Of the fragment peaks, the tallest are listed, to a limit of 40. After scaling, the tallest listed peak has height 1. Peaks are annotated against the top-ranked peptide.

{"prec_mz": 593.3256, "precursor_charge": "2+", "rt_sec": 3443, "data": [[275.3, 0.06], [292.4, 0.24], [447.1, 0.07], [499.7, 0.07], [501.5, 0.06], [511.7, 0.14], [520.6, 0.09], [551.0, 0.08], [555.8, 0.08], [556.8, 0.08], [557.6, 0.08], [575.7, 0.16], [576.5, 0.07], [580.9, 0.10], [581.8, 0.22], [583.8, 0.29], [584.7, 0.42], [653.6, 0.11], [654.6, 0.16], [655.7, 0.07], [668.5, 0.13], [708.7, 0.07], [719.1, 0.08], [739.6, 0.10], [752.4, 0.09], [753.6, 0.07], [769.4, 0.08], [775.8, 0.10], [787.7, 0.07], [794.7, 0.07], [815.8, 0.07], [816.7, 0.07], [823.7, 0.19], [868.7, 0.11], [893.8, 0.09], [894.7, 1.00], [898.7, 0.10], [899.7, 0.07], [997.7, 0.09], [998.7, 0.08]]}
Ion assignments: y6 (708.7); y7 (823.7); y8 (894.7); b2 (292.4); b2-NH3 (275.3); parent-H2O++ (584.7)
Assignment: YQADITDLLK(+6)
Reliability: uncertain, 55%
Neutral mass: 1184.637 Da

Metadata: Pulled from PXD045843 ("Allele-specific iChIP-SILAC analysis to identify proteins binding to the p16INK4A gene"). The sample derives from Homo sapiens. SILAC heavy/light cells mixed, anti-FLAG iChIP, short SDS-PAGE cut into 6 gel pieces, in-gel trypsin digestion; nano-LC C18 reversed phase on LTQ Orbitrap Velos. Conditions of this sample: strain: HCT116; material: cells; treatment: anti-FLAG immunoprecipitation (iChIP of p16INK4A locus). Proteins were proteolysed with trypsin. MS2 spectra: CID, acquired on LTQ Orbitrap Velos. Fragment m/z values are accurate only to about 0.5.